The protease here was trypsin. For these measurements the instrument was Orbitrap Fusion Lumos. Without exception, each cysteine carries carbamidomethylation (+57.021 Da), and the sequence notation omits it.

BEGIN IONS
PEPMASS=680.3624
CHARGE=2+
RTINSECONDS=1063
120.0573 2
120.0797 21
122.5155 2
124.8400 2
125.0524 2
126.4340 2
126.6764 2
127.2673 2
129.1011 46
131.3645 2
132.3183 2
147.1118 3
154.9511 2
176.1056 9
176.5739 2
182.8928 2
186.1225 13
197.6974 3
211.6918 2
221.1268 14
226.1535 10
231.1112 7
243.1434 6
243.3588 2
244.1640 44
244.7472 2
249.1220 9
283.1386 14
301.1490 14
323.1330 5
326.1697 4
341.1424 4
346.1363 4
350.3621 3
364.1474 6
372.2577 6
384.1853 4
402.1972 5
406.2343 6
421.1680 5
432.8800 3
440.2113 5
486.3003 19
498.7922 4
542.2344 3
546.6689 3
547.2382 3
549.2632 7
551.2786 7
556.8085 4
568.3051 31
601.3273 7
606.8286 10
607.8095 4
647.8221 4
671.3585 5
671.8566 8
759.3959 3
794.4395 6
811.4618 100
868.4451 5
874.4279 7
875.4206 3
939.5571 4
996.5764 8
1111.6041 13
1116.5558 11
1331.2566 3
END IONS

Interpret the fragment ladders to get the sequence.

Converting the precursor at m/z 680.3624 (2+) to neutral mass gives 1358.710 Da.

y ions in order from the C-terminus, measured from water plus a proton (19.018):
y1 147.1118: +128.0940 = K
y2 244.1640: +97.0522 = P
y3 372.2577: +128.0937 = K
y4 486.3003: +114.0426 = N
y5 601.3273: +115.0270 = D
y7 811.4618: +210.1345 = a gap that fits L/I + P (order open)
y8 939.5571: +128.0953 = K
y9 996.5764: +57.0193 = G
y10 1111.6041: +115.0277 = D
Last y ion to whole peptide (MH+): 248.11 = a gap that fits F + T (order open)

The b ions, taken from the N-terminus, build up from a proton (1.007):
b2 249.1220: +248.1147 = a gap that fits F + T (order open)
b3 364.1474: +115.0254 = D
b4 421.1680: +57.0206 = G
b5 549.2632: +128.0952 = K
b7 759.3959: +210.1327 = a gap that fits L/I + P (order open)
b8 874.4279: +115.0320 = D
b10 1116.5558: +242.1279 = a gap that fits E + L/I, or K + N (order open)
Last b ion to MH+ minus water: 225.15 = a gap that fits K + P (order open)

Partial sequence: <248.1147>DGK<210.1327>DNKPK.

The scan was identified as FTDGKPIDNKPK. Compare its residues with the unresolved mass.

248.1147: FT, 248.116 by calculation
210.1327: PI, 210.137 by calculation
Peptide mass: 1358.719 Da (calculated).

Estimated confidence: 0.99
Peaks accounted for:
147.1118 y1
244.1640 y2
372.2577 y3
486.3003 y4
601.3273 y5
811.4618 y7
406.2343 y7(2+)
939.5571 y8
996.5764 y9
498.7922 y9(2+)
1111.6041 y10
606.8286 y11(2+)
249.1220 b2
364.1474 b3
421.1680 b4
549.2632 b5
759.3959 b7
874.4279 b8
1116.5558 b10
129.1011 y1-18
226.1535 y2-18
794.4395 y7-17
231.1112 b2-18
346.1363 b3-18
221.1268 a2
671.3585 precursor-18(2+)
186.1225 int(GK)
243.1434 int(NK)
301.1490 int(DGK)
326.1697 int(PID)
402.1972 int(TDGK)
440.2113 int(PIDN)
568.3051 int(PIDNK)
120.0797 immonium F
671.8566 precursor-18(2+) 13C